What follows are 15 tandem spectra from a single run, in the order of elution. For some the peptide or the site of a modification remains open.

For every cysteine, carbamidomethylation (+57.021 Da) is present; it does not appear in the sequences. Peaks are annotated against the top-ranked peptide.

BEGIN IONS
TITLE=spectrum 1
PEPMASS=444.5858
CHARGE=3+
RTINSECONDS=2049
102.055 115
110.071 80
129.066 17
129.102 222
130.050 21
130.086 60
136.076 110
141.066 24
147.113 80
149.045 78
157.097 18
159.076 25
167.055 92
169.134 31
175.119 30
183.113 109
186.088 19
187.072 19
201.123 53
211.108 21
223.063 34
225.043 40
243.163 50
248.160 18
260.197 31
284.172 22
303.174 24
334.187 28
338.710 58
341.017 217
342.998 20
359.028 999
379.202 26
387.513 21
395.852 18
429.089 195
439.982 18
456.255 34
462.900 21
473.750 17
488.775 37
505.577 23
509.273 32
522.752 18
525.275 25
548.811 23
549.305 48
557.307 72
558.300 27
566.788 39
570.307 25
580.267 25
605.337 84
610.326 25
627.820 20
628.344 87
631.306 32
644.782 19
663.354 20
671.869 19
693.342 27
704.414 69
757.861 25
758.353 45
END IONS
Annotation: 147.113 y1 +K, 284.172 y2 +H, 456.255 y4 +TA, 557.307 y5 +T, 628.344 y6 +A, 334.187 b3 +PVH, 605.337 b6 +LTG, 303.174 b6++, 704.414 b7 +V, 129.102 y1-H2O, 130.086 y1-NH3, 610.326 y6-H2O, 169.134 a2, 110.071 H immonium
What it could be:
1. PVHLTGVATTAHK - 99%
Explained intensity: 23%; Observed mass: 1330.736 Da

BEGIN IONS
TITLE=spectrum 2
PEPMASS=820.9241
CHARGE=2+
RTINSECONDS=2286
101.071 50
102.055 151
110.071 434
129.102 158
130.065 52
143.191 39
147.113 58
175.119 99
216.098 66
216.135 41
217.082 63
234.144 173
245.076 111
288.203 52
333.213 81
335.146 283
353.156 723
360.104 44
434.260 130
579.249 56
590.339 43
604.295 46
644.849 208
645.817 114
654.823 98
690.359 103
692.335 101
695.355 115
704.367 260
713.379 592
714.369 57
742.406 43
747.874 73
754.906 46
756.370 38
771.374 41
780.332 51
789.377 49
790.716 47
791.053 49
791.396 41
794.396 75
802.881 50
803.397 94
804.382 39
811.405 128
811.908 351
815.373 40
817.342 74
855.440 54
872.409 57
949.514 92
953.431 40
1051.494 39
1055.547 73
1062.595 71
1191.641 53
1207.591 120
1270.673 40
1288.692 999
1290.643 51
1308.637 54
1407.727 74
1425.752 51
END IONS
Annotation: 147.113 y1 +K, 234.144 y2 +S, 333.213 y3 +V, 434.260 y4 +T, 949.514 y9, 1062.595 y10 +L, 1191.641 y11 +E, 1288.692 y12 +P, 644.849 y12++, 1425.752 y13 +H, 713.379 y13++, 216.098 b2 +SQ, 353.156 b3 +H, 579.249 b5 +PE, 692.335 b6 +L, 1051.494 b9 +KCA, 1207.591 b11 +GV, 604.295 b11++, 1308.637 b12 +T, 654.823 b12++, 747.874 b14++ +VS, 129.102 y1-H2O, 216.135 y2-H2O, 1270.673 y12-H2O, 335.146 b3-H2O, 803.397 b7-NH3, 645.817 b12-H2O++, 695.355 b13-H2O++, 101.071 Q immonium, 102.055 E immonium, 110.071 H immonium
What it could be:
1. SQHPELKCAGVTVSK - 99%
Explained intensity: 69%; Observed mass: 1639.834 Da

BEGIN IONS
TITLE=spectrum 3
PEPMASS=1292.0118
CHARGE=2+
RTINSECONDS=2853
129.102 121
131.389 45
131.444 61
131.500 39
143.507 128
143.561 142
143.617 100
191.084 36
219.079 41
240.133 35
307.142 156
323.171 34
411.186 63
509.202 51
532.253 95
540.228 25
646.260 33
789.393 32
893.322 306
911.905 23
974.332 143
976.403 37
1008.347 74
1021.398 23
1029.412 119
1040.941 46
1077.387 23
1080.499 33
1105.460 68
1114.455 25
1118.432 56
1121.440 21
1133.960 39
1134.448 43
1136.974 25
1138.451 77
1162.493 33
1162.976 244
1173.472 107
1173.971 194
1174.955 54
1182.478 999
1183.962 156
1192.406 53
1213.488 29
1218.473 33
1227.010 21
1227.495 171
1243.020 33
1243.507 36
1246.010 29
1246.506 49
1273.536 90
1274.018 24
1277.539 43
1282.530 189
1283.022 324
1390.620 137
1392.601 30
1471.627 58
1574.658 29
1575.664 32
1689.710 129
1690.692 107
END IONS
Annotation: 307.142 y2 +CK, 509.202 y4 +SD, 646.260 y5 +H, 893.322 y7 +SC, 1008.347 y8 +N[+0.9840], 1121.440 y9 +L, 1277.539 y10 +R, 1390.620 y11 +I, 1021.398 y16++, 1133.960 y18++ +PQ, 1182.478 y19++ +P, 219.079 b2 +SM, 1077.387 b9, 1192.406 b10 +D, 1574.658 b13 +IRL, 1689.710 b14 +N[+0.9840], 1138.451 b19++, 1218.473 b20++ +C, 129.102 y1-H2O, 1173.472 y19-H2O++, 1173.971 y19-NH3++, 191.084 a2, 1282.530 precursor-H2O++, 1283.022 precursor-NH3++, 323.171 internal PPQ, 1575.664 b13 isotope
What it could be:
1. SMPPQCSCEDIRLN[+0.9840]SCHSDCK at M+1 - 90%
Explained intensity: 57%; Observed mass: 2582.009 Da (M+1 peak)

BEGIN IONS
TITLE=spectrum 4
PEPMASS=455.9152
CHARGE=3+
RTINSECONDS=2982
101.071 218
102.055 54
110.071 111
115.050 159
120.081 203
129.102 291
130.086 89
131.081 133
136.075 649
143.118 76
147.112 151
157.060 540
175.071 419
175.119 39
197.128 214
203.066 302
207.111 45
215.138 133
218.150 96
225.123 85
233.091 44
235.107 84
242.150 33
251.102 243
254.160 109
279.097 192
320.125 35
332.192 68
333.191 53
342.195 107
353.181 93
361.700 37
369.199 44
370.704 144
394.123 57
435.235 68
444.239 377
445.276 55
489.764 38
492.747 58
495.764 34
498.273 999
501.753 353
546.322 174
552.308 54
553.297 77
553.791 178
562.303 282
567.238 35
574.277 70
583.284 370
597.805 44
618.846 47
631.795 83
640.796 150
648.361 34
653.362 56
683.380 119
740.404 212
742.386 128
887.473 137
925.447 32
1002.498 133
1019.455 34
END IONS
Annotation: 498.273 y4, 742.386 y6 +PF, 562.303 y9++ +QPR, 618.846 y10++ +L, 489.764 y8-NH3++, 553.297 y9-H2O++, 553.791 y9-NH3++, 225.123 b2-H2O, 353.181 b3-H2O, 552.308 b9-H2O++, 102.055 a1, 215.138 a2, 101.071 Q immonium, 120.081 F immonium
What it could be:
1. ELQPRPFPRPE - 70%
Observed mass: 1364.724 Da

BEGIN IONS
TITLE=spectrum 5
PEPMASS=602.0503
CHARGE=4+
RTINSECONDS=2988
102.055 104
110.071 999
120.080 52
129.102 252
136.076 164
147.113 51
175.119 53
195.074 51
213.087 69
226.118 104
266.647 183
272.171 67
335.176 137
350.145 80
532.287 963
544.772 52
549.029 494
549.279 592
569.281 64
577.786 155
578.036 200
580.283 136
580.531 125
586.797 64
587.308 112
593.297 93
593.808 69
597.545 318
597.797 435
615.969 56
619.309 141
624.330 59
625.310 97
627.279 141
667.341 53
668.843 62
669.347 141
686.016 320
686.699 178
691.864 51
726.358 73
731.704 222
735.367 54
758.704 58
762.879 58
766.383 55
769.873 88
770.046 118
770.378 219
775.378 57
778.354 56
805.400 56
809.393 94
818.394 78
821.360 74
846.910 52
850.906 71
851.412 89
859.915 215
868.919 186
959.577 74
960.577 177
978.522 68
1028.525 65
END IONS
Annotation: 175.119 y1 +R, 272.171 y2 +P, 532.287 y4 +PY, 266.647 y4++, 669.347 y5 +H, 335.176 y5++, 1028.525 y19++, 686.016 y19+++, 731.704 y20+++ +H, 549.029 y20++++, 770.046 y21+++ +D, 213.087 b2 +PD, 350.145 b3 +H, 818.394 b16++, 868.919 b17++ +T, 625.310 b18+++ +H, 577.786 y11-NH3++, 195.074 b2-H2O, 809.393 b16-H2O++, 859.915 b17-H2O++, 597.545 precursor-H2O++++, 597.797 precursor-NH3++++, 102.055 E immonium, 110.071 H immonium, 120.080 F immonium, 136.076 Y immonium, 549.279 y20++++ isotope, 770.378 y21+++ isotope
What it could be:
1. PDHGENFARPILGGSSTHPYPR - 90%
Explained intensity: 67%; Observed mass: 2404.172 Da

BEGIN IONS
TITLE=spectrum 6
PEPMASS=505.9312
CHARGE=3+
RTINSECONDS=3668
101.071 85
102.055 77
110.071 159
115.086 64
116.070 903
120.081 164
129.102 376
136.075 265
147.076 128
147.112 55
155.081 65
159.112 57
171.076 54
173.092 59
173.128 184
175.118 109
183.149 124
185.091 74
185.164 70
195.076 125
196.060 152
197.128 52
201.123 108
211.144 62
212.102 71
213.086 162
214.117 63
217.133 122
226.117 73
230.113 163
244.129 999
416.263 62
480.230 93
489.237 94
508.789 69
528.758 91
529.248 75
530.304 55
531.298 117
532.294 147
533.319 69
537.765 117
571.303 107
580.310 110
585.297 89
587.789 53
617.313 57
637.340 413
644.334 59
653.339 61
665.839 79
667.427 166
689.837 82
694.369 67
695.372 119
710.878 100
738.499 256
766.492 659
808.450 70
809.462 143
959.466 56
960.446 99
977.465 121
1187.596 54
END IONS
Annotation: 116.070 y1 +P, 230.113 y2 +N, 694.369 y13++, 977.465 b9, 489.237 b9++, 537.765 b10++ +P, 1187.596 b11 +L, 212.102 y2-H2O, 213.086 y2-NH3, 644.334 b5-NH3, 959.466 b9-H2O, 960.446 b9-NH3, 480.230 b9-H2O++, 528.758 b10-H2O++, 529.248 b10-NH3++, 585.297 b11-H2O++, 101.071 a1, 136.075 Y immonium
What it could be:
1. QLKYQGN[+0.9840]SGPLVNP - 55%
2. QLKYQ[+0.9840]GNSGPLVNP - 20%
3. Q[+0.9840]LKYQGNSGPLVNP - 10%
Localization is not certain.
Observed mass: 1514.772 Da

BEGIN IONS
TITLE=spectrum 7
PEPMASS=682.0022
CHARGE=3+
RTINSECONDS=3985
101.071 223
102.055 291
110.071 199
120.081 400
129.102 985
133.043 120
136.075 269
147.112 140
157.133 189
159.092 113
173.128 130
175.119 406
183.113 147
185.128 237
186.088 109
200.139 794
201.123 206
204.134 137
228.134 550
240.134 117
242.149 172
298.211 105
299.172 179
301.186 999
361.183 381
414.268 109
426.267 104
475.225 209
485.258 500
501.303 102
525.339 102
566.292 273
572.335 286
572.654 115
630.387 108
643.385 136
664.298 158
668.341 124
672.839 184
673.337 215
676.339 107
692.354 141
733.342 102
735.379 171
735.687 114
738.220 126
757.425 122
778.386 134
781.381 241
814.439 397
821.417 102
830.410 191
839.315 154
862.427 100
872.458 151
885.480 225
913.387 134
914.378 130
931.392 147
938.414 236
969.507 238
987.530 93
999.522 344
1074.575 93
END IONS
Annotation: 147.112 y1 +K, 204.134 y2 +G, 301.186 y3 +P, 414.268 y4 +L, 501.303 y5 +S, 572.335 y6 +A, 643.385 y7 +A, 757.425 y8 +N, 814.439 y9 +G, 885.480 y10 +A, 999.522 y11 +N, 228.134 b2 +NL, 299.172 b3 +A, 931.392 b9, 129.102 y1-H2O, 242.149 y5-H2O++, 913.387 b9-H2O, 914.378 b9-NH3, 200.139 a2, 101.071 Q immonium
What it could be:
1. NLAN[+0.9840]NMGQSLNAGNAASLPGK at M+1 - 75%
2. NLANNMGQ[+0.9840]SLNAGNAASLPGK at M+1 - 15%
Observed mass: 2042.985 Da (M+1 peak)

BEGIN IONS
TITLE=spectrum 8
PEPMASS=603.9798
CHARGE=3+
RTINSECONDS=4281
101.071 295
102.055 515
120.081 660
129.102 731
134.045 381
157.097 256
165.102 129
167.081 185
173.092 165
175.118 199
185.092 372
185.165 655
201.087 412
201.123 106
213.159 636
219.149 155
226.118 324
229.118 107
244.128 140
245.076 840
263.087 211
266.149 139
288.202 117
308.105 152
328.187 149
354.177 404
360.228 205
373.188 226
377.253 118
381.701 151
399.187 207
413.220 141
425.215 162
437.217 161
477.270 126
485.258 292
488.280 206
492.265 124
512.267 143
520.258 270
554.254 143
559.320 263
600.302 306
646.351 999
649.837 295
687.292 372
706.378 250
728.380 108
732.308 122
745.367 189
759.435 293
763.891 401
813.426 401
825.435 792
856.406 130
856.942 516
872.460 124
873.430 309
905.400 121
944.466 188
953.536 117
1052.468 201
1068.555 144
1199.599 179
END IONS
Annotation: 175.118 y1 +R, 728.380 y6, 825.435 y7 +P, 413.220 y7++, 953.536 y8 +K, 477.270 y8++, 1068.555 y9 +D, 1199.599 y10 +M, 600.302 y10++, 649.837 y11++ +V, 706.378 y12++ +L, 763.891 y13++ +D, 813.426 y14++ +V, 856.942 y15++ +S, 185.092 b2 +PS, 399.187 b4 +VD, 512.267 b5 +L, 167.081 b2-H2O, 266.149 b3-H2O, 157.097 a2, 328.187 internal VDL
What it could be:
1. PSVDLVMDKPNGPVWR - 99%
Explained intensity: 30%; Observed mass: 1808.918 Da

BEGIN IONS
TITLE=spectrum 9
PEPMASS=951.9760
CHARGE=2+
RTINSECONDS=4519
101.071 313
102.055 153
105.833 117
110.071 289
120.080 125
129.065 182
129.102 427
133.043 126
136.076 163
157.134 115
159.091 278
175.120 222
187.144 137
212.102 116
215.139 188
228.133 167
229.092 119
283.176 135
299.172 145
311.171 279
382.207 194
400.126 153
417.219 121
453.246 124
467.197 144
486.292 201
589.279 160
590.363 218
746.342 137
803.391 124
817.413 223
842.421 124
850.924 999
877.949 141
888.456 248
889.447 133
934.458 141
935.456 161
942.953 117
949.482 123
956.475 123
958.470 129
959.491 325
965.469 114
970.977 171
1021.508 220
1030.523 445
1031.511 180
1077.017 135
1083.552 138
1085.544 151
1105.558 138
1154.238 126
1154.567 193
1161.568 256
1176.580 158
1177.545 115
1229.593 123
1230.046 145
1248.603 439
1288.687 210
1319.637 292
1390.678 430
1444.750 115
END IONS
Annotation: 175.120 y1 +R, 417.219 y3 +QN, 817.413 y7, 888.456 y8 +A, 959.491 y9 +A, 1030.523 y10 +A, 1161.568 y11 +M, 1248.603 y12 +S, 1319.637 y13 +A, 1390.678 y14 +A, 850.924 y18++, 212.102 internal PGG, 228.133 internal GVA, 299.172 internal GVAA, 311.171 internal PGGV, 382.207 internal PGGVA, 453.246 internal PGGVAA, 101.071 Q immonium
What it could be:
1. TTPGGVAASMAAAATLN[+0.9840]QNR - 90%
2. TTPGGVAASMAAAATLNQN[+0.9840]R - 5%
Localization is not certain.
Explained intensity: 42%; Observed mass: 1901.937 Da

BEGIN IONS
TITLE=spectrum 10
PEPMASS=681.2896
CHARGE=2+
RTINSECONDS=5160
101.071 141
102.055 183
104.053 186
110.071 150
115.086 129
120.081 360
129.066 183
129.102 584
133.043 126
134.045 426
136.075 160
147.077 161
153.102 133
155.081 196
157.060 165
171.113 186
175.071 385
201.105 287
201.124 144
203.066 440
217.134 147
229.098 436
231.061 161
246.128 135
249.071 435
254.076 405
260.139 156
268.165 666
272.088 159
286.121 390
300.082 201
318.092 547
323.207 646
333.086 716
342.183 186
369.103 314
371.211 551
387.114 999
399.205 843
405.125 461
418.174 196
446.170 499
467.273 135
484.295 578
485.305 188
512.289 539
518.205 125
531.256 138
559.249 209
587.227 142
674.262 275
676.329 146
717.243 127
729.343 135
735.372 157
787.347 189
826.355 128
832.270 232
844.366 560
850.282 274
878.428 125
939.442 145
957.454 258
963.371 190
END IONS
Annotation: 134.045 y1 +D, 249.071 y2 +D, 318.092 y3 +S[-18.0106], 405.125 y4 +S, 518.205 y5 +L, 850.282 y8 +GCD, 963.371 y9 +I, 171.113 b2 +LG, 268.165 b3 +P, 399.205 b4 +M, 512.289 b5 +I, 729.343 b7 +GC, 844.366 b8 +D, 957.454 b9 +L, 231.061 y2-H2O, 300.082 y3-H2O, 387.114 y4-H2O, 832.270 y8-H2O, 153.102 b2-H2O, 826.355 b8-H2O, 939.442 b9-H2O, 371.211 a4, 484.295 a5, 129.066 internal SS[-18.0106]-CO, 155.081 internal GP, 157.060 internal SS[-18.0106], 201.105 internal PM-CO, 201.124 internal LS, 229.098 internal PM, 254.076 internal SS[-18.0106]D-H2O, 272.088 internal SS[-18.0106]D, 286.121 internal GPM, 333.086 internal GCD, 342.183 internal PMI, 446.170 internal IGCD, 674.262 internal PMIGCD, 104.053 M immonium, 133.043 C(cam) immonium
What it could be:
1. LGPMIGCDLSS[-18.0106]DD - 85%
Explained intensity: 69%; Observed mass: 1360.565 Da

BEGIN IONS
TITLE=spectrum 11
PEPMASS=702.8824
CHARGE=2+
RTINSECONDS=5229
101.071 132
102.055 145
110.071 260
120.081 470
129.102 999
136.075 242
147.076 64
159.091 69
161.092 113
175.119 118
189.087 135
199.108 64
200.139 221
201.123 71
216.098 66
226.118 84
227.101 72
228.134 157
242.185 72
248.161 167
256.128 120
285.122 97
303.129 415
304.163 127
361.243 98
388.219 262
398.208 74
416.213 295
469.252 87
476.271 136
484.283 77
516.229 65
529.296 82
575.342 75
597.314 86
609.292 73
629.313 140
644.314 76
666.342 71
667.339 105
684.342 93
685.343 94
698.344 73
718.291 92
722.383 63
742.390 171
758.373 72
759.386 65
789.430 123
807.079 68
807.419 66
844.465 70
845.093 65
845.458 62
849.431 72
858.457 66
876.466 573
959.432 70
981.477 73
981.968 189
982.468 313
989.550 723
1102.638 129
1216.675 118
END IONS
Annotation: 248.161 y2 +KT, 361.243 y3 +L, 476.271 y4 +D, 575.342 y5 +V, 789.430 y7 +DV, 876.466 y8 +S, 989.550 y9 +L, 1102.638 y10 +I, 1216.675 y11 +N, 189.087 b2 +TS, 303.129 b3 +N, 416.213 b4 +I, 529.296 b5 +L, 102.055 y1-H2O, 858.457 y8-H2O, 285.122 b3-H2O, 161.092 a2, 388.219 a4
What it could be:
1. TSNILSDVVDLKT - 99%
Explained intensity: 38%; Observed mass: 1403.750 Da

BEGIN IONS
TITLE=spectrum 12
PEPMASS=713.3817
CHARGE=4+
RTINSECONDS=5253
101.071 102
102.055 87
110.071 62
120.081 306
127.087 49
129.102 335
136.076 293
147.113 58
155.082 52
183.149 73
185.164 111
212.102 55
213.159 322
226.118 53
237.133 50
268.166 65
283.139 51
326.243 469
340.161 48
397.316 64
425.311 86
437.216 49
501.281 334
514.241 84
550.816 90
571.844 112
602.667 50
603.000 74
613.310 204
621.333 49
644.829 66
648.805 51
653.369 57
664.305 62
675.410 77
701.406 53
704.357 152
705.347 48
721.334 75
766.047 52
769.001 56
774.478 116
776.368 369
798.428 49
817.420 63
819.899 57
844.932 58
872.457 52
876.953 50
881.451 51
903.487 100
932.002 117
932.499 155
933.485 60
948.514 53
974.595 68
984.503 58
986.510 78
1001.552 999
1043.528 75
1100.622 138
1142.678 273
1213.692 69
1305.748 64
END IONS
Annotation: 147.113 y1 +K, 675.410 y6, 774.478 y7 +V, 974.595 y9 +TV, 1142.678 y11 +PA, 571.844 y11++, 1305.748 y12 +Y, 653.369 y12++, 903.487 y18++, 602.667 y18+++, 932.002 y19++ +G, 237.133 b2 +VH, 514.241 b4 +NY, 613.310 b5 +V, 776.368 b6 +Y, 437.216 b7++ +P, 986.510 b8 +I, 1043.528 b9 +G, 129.102 y1-H2O, 212.102 internal GPG, 268.166 internal PIG, 283.139 internal PGGA, 110.071 H immonium, 120.081 F immonium, 136.076 Y immonium, 603.000 y18+++ isotope, 932.499 y19++ isotope
What it could be:
1. VHNYVYPIGPGGAAFYPATVVVDSVKK at M+2 - 99%
Explained intensity: 44%; Observed mass: 2849.498 Da (M+2 peak)

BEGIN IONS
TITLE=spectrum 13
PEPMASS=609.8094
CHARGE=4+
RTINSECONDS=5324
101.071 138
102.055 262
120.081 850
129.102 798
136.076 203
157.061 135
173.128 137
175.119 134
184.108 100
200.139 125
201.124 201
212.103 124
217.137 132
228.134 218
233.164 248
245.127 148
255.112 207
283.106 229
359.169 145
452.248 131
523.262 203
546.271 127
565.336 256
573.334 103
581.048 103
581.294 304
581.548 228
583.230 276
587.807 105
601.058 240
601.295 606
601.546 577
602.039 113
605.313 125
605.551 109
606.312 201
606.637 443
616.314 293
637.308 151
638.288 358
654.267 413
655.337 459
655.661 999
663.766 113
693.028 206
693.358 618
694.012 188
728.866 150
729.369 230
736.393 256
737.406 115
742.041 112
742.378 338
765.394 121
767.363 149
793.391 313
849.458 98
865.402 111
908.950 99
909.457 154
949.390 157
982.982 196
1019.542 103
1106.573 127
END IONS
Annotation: 175.119 y1 +R, 523.262 y4 +QYG, 637.308 y5 +N, 765.394 y6 +K, 909.457 y15++, 606.637 y15+++, 982.982 y16++ +F, 655.661 y16+++, 693.358 y17+++ +L, 742.378 y18+++ +F, 581.294 y19++++ +P, 212.103 b2 +NP, 359.169 b3 +F, 184.108 a2, 605.313 precursor-H2O++++, 605.551 precursor-NH3++++, 101.071 Q immonium, 102.055 E immonium, 120.081 F immonium, 136.076 Y immonium, 581.548 y19++++ isotope
What it could be:
1. NPFLFGSN[+0.9840]RFETLFKNQYGR - 45%
2. NPFLFGSNRFETLFKN[+0.9840]QYGR - 15%
Localization is not certain.
Observed mass: 2435.208 Da

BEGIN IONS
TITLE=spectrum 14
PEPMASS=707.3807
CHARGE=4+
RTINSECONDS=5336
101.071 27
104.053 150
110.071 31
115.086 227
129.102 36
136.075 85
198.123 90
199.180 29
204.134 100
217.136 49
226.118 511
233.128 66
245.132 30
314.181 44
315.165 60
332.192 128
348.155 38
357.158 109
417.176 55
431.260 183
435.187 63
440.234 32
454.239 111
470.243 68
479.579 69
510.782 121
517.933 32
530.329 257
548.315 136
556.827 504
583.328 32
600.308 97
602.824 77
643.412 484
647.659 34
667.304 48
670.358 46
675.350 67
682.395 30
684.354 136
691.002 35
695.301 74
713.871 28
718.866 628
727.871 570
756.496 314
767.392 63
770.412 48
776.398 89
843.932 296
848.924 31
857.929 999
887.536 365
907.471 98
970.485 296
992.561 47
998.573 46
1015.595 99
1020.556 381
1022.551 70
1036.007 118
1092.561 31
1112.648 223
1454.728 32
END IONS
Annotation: 204.134 y2 +GK, 332.192 y3 +Q, 431.260 y4 +V, 530.329 y5 +V, 643.412 y6 +I, 756.496 y7 +I, 887.536 y8 +M, 1015.595 y9 +Q, 1112.648 y10 +P, 556.827 y10++, 600.308 b5, 770.412 b7 +GL, 907.471 b8 +H, 454.239 b8++, 1020.556 b9 +L, 510.782 b9++, 602.824 b11++ +PS, 684.354 b12++ +Y, 1454.728 b13 +S, 727.871 b13++, 776.398 b14++ +P, 517.933 b14+++, 857.929 b15++ +Y, 970.485 b17++ +PQ, 1036.007 b18++ +M, 691.002 b18+++, 129.102 y1-H2O, 314.181 y3-H2O, 315.165 y3-NH3, 998.573 y9-NH3, 548.315 y10-NH3++, 675.350 b12-H2O++, 718.866 b13-H2O++, 767.392 b14-H2O++, 848.924 b15-H2O++, 992.561 a9, 198.123 internal PQ-CO, 217.136 internal MI-CO, 226.118 internal PQ, 245.132 internal MI, 348.155 internal PSY, 357.158 internal PQM, 435.187 internal PSYS, 470.243 internal PQMI, 583.328 internal PQMII, 682.395 internal PQMIIV, 695.301 internal PSYSPY, 101.071 Q immonium, 104.053 M immonium, 110.071 H immonium, 136.075 Y immonium
What it could be:
1. TLNRN[+0.9840]GLHLPSYSPYPQMIIVVQGK - 85%
2. TLN[+0.9840]RNGLHLPSYSPYPQMIIVVQGK - 10%
Localization is not certain.
Explained intensity: 89%; Observed mass: 2825.494 Da

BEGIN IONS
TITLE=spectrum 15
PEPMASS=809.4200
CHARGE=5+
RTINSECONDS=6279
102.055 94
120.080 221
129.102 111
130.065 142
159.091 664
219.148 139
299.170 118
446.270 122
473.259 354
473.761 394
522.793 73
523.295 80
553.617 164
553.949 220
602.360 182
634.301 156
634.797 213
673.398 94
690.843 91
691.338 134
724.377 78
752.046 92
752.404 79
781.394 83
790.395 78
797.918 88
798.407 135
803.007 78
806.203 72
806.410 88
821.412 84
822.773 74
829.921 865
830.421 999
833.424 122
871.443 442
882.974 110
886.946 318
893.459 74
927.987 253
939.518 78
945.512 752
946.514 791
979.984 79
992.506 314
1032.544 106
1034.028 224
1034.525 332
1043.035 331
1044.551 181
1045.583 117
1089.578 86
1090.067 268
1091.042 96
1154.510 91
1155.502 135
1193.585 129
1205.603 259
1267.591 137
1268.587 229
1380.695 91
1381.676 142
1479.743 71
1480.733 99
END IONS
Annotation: -
What it could be: no peptide assigned
Observed mass: 4042.064 Da

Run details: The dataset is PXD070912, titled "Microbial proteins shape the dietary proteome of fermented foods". Peptides were produced with trypsin as the protease. Recorded with HCD fragmentation (instrument: Orbitrap Exploris 480).